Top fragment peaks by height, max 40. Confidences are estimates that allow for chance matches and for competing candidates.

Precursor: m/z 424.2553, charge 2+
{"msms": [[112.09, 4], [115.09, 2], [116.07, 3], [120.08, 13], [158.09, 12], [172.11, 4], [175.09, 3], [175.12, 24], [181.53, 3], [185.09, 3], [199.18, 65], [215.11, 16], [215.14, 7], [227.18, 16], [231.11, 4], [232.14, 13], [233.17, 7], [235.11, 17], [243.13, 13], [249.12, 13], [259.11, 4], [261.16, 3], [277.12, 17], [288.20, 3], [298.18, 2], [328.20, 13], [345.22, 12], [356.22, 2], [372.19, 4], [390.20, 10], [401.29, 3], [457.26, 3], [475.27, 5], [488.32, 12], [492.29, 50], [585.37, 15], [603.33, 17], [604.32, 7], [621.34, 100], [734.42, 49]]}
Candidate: ILEFLGR (98%)
Mods: none; Precursor error: -0.3 ppm; Cleavages seen: 6 of 6
Peak assignments:
m/z 112.09: immonium R-NH3
m/z 120.08: immonium F
m/z 158.09: y(1)-NH3
m/z 175.12: y(1)
m/z 199.18: a(2)
m/z 215.11: y(2)-NH3
m/z 215.14: internal LE-CO
m/z 227.18: b(2)
m/z 232.14: y(2)
m/z 233.17: internal FL-CO
m/z 243.13: internal LE
m/z 249.12: internal EF-CO
m/z 259.11: internal EF-H2O
m/z 261.16: internal FL
m/z 277.12: internal EF
m/z 328.20: y(3)-NH3
m/z 345.22: y(3)
m/z 356.22: b(3)
m/z 372.19: internal LEF-H2O
m/z 390.20: internal LEF
m/z 475.27: y(4)-NH3
m/z 492.29: y(4)
m/z 603.33: y(5)-H2O
m/z 621.34: y(5)
m/z 734.42: y(6)

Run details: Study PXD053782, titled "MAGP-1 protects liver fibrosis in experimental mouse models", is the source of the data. Material from Mus musculus was analysed. Sample details: material: liver extracellular matrix scaffold; genotype: wild type (Mfap2+/+ littermate); treatment: carbon tetrachloride (CCl4) injection; time: 8 weeks of CCl4; extract: decellularized insoluble matrix, in-solution digest. Digestion protease: trypsin. Data were collected with HCD fragmentation on LTQ Orbitrap Elite.